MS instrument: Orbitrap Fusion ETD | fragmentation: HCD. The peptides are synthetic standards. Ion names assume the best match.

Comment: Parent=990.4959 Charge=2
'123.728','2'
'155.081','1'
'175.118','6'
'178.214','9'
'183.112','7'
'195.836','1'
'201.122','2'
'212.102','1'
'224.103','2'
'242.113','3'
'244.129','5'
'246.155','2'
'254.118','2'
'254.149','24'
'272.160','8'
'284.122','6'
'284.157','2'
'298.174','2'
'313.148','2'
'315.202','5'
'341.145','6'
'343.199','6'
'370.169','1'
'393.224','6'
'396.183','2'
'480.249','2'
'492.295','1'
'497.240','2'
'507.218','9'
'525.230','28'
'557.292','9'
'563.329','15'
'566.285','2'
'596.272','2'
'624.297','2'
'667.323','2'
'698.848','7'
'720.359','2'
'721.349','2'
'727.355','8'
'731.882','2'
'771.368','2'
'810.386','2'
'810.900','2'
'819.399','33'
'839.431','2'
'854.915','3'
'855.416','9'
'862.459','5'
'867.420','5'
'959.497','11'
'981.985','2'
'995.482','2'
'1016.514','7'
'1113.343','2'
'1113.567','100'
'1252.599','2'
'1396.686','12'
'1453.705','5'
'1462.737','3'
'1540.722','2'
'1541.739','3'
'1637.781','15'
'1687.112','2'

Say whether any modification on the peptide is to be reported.
No modification to report.

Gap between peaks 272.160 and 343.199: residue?
With a residue mass of 71.037, alanine (A) matches the gap of 71.039.

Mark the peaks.
b2-H2O at 155.081, y1 at 175.118, GPG internal at 212.102, PSG-H2O internal at 224.103, PSG internal at 242.113, y2 at 246.155, b3-H2O at 254.149, b3 at 272.160, PGE internal at 284.122, APSG internal at 313.148, a4 at 315.202, GPGE internal at 341.145, b4 at 343.199, y3 at 393.224, PSGPG internal at 396.183, y4 at 492.295, PSGPGE internal at 525.230, y11++ at 557.292, y5 at 563.329, b7-H2O at 566.285, y14++ at 698.848, b9-H2O at 720.359, y15++ at 727.355, y17-H2O++ at 810.386, y17-H2O++ isotope at 810.900, y17++ at 819.399, a10 at 839.431, y18++ at 854.915, b10 at 867.420, y9 at 959.497, precursor-NH3++ at 981.985, y10 at 1016.514, y11 at 1113.567, y14 at 1396.686, y15 at 1453.705, y16 at 1540.722, y16 isotope at 1541.739, y17 at 1637.781

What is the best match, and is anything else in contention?
TAVAPSGPGEPGPPSDAVFAR, probability 0.99

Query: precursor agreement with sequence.
Compared with the calculated m/z (990.4947), the error amounts to +1.2 ppm.

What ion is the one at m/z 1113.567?
Ion: y11. m/z: 1113.567. Corresponds to the last 11 residues (PGPPSDAVFAR), charge 1+.